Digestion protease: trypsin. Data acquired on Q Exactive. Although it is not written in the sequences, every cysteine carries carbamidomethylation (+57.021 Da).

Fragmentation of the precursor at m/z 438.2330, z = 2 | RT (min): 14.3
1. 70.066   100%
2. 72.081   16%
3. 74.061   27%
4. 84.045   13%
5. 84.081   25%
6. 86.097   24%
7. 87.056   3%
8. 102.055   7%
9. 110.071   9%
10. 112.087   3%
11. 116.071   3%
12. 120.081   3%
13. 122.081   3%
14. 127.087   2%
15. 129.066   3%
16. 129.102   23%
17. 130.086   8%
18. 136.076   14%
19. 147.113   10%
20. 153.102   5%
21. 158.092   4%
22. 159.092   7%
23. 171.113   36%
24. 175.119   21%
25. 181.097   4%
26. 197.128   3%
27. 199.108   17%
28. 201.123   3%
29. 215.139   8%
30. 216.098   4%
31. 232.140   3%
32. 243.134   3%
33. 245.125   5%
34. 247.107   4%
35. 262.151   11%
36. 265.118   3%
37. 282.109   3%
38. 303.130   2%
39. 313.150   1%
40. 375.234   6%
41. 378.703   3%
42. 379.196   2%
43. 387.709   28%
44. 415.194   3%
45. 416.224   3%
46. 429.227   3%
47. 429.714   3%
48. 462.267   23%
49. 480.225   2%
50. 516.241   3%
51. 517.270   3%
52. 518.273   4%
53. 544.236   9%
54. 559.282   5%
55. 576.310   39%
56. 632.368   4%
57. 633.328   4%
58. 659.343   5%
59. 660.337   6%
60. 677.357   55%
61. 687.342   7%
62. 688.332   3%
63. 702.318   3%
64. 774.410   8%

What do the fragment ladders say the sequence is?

Converting the precursor at m/z 438.2330 (2+) to neutral mass gives 874.451 Da.

The y ladder begins at 19.018 (water plus a proton) and is read from the C-terminus:
y1 175.119: +156.101 = R
y2 262.151: +87.032 = S
y3 375.234: +113.083 = L/I
y4 462.267: +87.033 = S
y5 576.310: +114.043 = N
y6 677.357: +101.047 = T
y7 774.410: +97.053 = P
Delta mass, final y ion to intact peptide (MH+): 101.05 = T

Matched peptide: TPTNSISR. Calculated mass: 874.451 Da. The mass differences alone cannot distinguish L from I.

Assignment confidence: 99%
Assignments: 70.066 imm P, 74.061 a1, 86.097 imm L/I, 87.056 imm N, 112.087 imm R-NH3, 158.092 y1-NH3, 171.113 a2, 175.119 y1, 181.097 b2-H2O, 199.108 b2, 201.123 int SI, 216.098 int TN, 245.125 y2-NH3, 262.151 y2, 303.130 int TNS, 313.150 int PTN, 375.234 y3, 378.703 y7-H2O 2+, 379.196 y7-NH3 2+, 387.709 y7 2+, 429.227 p-H2O 2+, 462.267 y4, 559.282 y5-NH3, 576.310 y5, 659.343 y6-H2O, 660.337 y6-NH3, 677.357 y6, 774.410 y7